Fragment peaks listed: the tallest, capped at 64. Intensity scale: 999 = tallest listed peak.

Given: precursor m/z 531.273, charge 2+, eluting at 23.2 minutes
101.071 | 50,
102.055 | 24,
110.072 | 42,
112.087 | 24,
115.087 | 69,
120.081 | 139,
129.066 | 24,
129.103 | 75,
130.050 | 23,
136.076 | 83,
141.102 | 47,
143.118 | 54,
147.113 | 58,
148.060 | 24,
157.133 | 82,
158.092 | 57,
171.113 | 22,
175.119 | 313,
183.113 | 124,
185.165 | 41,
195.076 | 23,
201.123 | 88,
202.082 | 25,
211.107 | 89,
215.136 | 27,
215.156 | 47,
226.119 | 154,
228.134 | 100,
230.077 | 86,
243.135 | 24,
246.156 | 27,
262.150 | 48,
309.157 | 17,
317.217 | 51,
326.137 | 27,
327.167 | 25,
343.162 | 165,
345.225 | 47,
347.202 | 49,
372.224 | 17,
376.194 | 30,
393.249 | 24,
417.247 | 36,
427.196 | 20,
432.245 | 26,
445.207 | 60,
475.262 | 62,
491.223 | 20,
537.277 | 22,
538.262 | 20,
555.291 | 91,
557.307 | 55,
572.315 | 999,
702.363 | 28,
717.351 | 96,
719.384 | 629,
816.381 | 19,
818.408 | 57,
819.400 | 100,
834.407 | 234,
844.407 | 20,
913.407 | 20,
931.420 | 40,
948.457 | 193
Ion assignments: [(175.119, "y_1"), (246.156, "y_2"), (347.202, "y_3"), (475.262, "y_4"), (572.315, "y_5"), (719.384, "y_6"), (834.407, "y_7"), (948.457, "y_8"), (228.134, "b_2"), (343.162, "b_3"), (816.381, "b_7"), (158.092, "y_1-NH3"), (555.291, "y_5-NH3"), (702.363, "y_6-NH3"), (931.420, "y_8-NH3"), (211.107, "b_2-NH3"), (326.137, "b_3-NH3"), (202.082, "internal ND-CO"), (226.119, "internal PQ"), (230.077, "internal ND"), (309.157, "internal PQT-H2O"), (327.167, "internal PQT"), (101.071, "Q immonium"), (112.087, "R-NH3 immonium"), (120.081, "F immonium")]
Interpretation: INDFPQTAR (0.99)
Modifications: none | Cleavages seen: 8 of 8 | Protein: Probable ATP-dependent RNA helicase DDX46 (Ddx46, Q569Z5) | Location: 939-947 | Precursor neutral mass: 1060.531 Da | Specificity: one end was not made by the enzyme

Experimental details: The sample originates from Mus musculus. The proteins underwent trypsin digestion. The experiment used Q Exactive HF as its mass spectrometer.